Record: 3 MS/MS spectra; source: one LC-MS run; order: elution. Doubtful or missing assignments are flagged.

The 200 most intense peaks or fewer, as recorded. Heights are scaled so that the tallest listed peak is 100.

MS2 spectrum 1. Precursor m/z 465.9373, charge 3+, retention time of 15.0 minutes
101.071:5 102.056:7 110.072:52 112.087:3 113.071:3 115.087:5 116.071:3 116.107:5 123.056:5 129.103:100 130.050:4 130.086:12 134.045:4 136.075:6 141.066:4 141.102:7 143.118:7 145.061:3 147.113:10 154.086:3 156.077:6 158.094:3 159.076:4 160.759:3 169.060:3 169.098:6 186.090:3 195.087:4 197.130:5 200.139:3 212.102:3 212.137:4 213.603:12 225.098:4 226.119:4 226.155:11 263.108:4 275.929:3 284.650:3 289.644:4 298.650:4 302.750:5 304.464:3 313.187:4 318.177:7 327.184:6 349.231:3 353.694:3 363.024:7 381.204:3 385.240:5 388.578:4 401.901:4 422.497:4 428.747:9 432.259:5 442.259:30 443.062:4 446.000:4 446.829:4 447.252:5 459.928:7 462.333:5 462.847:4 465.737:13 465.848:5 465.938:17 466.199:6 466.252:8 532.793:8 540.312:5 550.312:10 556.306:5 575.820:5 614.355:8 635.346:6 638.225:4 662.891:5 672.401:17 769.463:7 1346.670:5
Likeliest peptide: APKKDSPPKNSVK (0.99)
Interpreted peaks:
m/z 129.10: y1-H2O
m/z 130.09: y1-NH3
m/z 141.10: a2
m/z 147.11: y1
m/z 169.10: b2
m/z 353.69: b7-H2O 2+
m/z 385.24: y7 2+
m/z 428.75: y8 2+
m/z 442.26: y12 3+
m/z 447.25: y4
m/z 459.93: precursor-H2O 3+
m/z 465.94: precursor 3+
m/z 540.31: b5
m/z 550.31: y10 2+
m/z 575.82: b11 2+
m/z 614.36: y11 2+
m/z 662.89: y12 2+
m/z 672.40: y6
m/z 769.46: y7

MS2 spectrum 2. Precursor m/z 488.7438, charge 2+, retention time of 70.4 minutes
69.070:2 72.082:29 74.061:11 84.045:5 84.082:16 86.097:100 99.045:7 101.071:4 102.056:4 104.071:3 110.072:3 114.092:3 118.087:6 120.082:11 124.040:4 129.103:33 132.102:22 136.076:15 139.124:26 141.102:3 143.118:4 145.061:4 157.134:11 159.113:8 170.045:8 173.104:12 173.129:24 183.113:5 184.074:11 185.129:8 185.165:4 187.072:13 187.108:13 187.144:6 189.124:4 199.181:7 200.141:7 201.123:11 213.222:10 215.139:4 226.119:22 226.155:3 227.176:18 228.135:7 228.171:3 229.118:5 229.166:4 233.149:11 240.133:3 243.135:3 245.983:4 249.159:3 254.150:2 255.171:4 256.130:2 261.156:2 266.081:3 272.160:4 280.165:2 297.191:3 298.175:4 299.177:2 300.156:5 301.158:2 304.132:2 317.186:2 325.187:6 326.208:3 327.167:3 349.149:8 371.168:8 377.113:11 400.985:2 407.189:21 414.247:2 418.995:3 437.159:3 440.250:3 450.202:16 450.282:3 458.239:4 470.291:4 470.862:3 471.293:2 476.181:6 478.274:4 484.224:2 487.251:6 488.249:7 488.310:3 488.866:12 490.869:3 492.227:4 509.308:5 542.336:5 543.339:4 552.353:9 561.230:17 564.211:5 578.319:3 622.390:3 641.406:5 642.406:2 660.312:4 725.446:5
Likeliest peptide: unassigned

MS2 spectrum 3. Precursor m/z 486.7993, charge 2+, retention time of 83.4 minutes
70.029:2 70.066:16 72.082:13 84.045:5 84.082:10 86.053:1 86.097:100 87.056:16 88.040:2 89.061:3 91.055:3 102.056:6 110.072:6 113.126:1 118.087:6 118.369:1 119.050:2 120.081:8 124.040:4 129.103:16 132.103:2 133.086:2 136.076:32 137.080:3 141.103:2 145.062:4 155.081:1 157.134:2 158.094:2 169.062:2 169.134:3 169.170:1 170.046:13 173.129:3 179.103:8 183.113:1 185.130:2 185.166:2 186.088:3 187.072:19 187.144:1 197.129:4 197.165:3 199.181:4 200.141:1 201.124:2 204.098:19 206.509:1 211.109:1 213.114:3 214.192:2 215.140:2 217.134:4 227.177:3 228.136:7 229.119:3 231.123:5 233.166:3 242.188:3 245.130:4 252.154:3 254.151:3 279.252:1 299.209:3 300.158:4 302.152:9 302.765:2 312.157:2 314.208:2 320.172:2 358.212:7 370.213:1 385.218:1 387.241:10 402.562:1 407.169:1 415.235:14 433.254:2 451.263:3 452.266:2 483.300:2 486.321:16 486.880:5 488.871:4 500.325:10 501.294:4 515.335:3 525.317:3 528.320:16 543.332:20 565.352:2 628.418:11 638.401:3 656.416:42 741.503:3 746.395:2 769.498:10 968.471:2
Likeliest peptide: KLGPFLLNA (0.80)
Interpreted peaks:
m/z 70.07: Imm-P
m/z 84.08: Imm-K-NH3
m/z 86.10: Imm-L/I
m/z 87.06: Imm-N
m/z 120.08: Imm-F
m/z 155.08: int GP
m/z 186.09: y2-H2O
m/z 187.07: y2-NH3
m/z 199.18: int LL-CO
m/z 200.14: int LN-CO
m/z 204.10: y2
m/z 214.19: a2
m/z 217.13: int PF-CO
m/z 227.18: int LL
m/z 228.14: int LN
m/z 242.19: b2
m/z 245.13: int PF
m/z 299.21: b3
m/z 300.16: y3-NH3
m/z 302.15: int GPF
m/z 358.21: int PFL
m/z 415.24: int LGPF
m/z 515.34: a5
m/z 525.32: b5-H2O
m/z 543.33: b5
m/z 628.42: a6
m/z 638.40: b6-H2O
m/z 656.42: b6
m/z 741.50: a7
m/z 769.50: b7

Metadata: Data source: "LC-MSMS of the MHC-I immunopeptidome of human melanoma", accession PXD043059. Species: Homo sapiens. Recorded for this sample: extract: MHC class I immunoprecipitated peptides. Protease digestion: not performed. The measurements were made on orbitrap.